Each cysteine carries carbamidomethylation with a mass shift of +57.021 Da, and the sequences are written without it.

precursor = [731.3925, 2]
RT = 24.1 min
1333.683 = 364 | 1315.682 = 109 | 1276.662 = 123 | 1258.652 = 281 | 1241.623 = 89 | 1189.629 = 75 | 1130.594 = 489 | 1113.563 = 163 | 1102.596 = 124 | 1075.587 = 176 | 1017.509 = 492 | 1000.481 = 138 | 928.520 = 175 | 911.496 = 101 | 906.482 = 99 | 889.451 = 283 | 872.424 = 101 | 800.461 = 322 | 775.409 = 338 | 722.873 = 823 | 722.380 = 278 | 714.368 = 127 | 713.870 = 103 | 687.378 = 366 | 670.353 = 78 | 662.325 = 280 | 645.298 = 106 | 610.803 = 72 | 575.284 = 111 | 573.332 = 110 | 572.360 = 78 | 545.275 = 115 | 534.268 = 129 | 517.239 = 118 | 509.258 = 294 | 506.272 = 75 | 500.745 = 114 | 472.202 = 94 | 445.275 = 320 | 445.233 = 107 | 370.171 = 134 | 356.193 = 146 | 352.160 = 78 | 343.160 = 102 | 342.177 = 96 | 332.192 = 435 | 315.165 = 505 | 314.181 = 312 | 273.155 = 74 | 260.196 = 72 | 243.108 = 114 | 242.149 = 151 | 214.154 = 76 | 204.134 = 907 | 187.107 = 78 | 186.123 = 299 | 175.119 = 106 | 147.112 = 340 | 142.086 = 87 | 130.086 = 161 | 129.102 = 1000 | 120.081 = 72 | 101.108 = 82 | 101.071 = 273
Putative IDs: {"KGSNFQLNQLQGK": 0.99}
Elemental formula: C63H104N20O20; Monoisotopic mass: 1460.7736 Da; Mass error: -2.1 ppm; Bond coverage: 12 of 12; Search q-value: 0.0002; Measured neutral mass: 1460.770 Da; Order not shown by the fragments: none
Fragment matches:
mz,ion
101.071,imm Q
101.108,a1
120.081,imm F
129.102,y1-18
130.086,y1-17
147.112,y1
186.123,b2
187.107,y2-17
204.134,y2
214.154,internal QL-28
242.149,internal QL
243.108,internal NQ
273.155,b3
314.181,y3-18
315.165,y3-17
332.192,y3
356.193,internal QLN
370.171,b4-17
445.233,b8(2+)
445.275,y4
500.745,b9-17(2+)
506.272,a5
509.258,b9(2+)
517.239,b5-17
534.268,b5
573.332,y5
645.298,b6-17
662.325,b6
670.353,y6-17
687.378,y6
722.873,prec-17(2+)
775.409,b7
800.461,y7
872.424,b8-17
889.451,b8
911.496,y8-17
928.520,y8
1000.481,b9-17
1017.509,b9
1075.587,y9
1102.596,a10
1113.563,b10-17
1130.594,b10
1189.629,y10
1241.623,b11-17
1258.652,b11
1276.662,y11
1315.682,b12
1333.683,y12

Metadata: Enzyme used for proteolysis: trypsin. Instrument used: Q Exactive HF-X.